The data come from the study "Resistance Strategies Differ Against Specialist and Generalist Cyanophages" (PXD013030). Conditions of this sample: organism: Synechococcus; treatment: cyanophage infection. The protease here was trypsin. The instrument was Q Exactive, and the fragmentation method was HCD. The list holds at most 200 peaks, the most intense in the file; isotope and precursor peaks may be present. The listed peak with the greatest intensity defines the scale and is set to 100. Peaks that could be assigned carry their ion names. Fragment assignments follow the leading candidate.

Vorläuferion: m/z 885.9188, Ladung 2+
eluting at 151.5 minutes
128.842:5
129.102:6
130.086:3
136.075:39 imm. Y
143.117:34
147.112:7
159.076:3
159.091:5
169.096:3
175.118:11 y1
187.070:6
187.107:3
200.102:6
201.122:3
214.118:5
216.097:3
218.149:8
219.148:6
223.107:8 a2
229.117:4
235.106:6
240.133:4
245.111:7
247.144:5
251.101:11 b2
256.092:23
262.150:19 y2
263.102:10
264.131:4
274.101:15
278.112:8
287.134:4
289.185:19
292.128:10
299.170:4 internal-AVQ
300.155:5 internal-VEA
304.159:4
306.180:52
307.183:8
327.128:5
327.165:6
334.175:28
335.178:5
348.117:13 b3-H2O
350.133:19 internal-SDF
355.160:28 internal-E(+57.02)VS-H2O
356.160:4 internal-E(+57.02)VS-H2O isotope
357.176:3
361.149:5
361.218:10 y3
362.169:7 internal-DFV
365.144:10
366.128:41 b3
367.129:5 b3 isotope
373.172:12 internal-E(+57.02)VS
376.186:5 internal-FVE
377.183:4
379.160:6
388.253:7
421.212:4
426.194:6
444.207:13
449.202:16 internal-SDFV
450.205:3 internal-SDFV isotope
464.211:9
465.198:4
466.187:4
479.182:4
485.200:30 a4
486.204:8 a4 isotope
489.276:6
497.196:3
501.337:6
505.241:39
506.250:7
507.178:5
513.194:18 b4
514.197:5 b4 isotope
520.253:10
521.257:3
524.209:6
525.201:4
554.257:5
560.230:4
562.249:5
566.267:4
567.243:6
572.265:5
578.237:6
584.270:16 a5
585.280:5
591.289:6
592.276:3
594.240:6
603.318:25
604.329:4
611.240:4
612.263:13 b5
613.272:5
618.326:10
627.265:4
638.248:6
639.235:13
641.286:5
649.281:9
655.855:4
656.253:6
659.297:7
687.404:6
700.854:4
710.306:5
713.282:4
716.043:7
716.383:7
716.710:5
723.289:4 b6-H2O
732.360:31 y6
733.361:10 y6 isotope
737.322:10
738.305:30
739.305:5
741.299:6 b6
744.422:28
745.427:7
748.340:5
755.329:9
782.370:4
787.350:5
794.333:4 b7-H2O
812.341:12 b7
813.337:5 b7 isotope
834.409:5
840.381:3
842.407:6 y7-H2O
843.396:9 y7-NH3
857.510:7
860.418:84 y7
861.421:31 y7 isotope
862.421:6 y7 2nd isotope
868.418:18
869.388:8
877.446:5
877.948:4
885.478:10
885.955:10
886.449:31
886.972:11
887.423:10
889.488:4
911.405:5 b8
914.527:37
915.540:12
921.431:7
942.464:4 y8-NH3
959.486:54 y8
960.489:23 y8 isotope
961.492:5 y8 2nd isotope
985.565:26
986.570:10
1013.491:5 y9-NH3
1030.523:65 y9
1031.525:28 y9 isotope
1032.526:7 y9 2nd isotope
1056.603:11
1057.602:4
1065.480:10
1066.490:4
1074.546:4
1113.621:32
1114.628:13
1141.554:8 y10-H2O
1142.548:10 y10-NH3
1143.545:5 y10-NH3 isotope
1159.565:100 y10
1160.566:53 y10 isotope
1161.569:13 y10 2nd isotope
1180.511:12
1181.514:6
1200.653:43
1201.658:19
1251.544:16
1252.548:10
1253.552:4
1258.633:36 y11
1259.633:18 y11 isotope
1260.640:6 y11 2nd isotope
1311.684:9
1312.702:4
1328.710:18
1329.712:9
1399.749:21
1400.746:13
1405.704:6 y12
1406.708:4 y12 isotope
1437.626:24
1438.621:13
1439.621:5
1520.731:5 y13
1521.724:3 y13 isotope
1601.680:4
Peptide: YSDFVEAVQANE(+57.02)VSR [70%]
Precursor neutral mass: 1769.823 Da